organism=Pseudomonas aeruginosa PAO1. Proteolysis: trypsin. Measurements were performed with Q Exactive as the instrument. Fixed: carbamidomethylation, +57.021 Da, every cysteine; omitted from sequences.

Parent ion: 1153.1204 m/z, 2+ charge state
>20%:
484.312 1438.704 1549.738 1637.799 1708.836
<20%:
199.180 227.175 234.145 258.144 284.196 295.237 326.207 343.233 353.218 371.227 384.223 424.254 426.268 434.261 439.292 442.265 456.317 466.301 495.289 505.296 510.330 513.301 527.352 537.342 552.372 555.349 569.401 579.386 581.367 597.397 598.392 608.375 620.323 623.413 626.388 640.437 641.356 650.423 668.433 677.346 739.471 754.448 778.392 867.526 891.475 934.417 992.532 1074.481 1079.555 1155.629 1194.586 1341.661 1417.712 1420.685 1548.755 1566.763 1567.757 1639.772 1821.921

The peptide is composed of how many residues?
A total of 23 residues.

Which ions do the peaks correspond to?
1438.704 y14, 1637.799 y16, 1549.738 y15-NH3, 484.312 b5, 1708.836 y17, 371.227 b4, 778.392 y8, 1079.555 y11, 456.317 a5, 677.346 y7, 668.433 b7, 739.471 b8, 505.296 y5, 1567.757 y15 iso1, 258.144 LSG internal, 1566.763 y15, 597.397 b6, 867.526 b9, 1821.921 y18, 353.218 b4-H2O, 1420.685 y14-H2O, 891.475 y9, 1194.586 y12, 343.233 a4, 434.261 y4, 569.401 a6, 640.437 a7, 992.532 y10, 1548.755 y15-H2O, 466.301 b5-H2O, 234.145 y2, 1341.661 y13, 620.323 y6, 227.175 b2, 199.180 a2, 650.423 b7-H2O, 384.223 LAAQ internal, 579.386 b6-H2O, 284.196 GLL internal

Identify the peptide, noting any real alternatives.
1) LLSGLLAAQPFDSTLTGDASLSK [0.99]

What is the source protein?
3-phosphoshikimate 1-carboxyvinyltransferase (aroA, A0A5E5R794), residues 411 to 433 (not unique: other genes encoding it, 1).

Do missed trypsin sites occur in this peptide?
No.

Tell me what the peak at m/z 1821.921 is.
Peak at m/z 1821.921, assigned y18: the last 18 residues (LAAQPFDSTLTGDASLSK), charge 1+.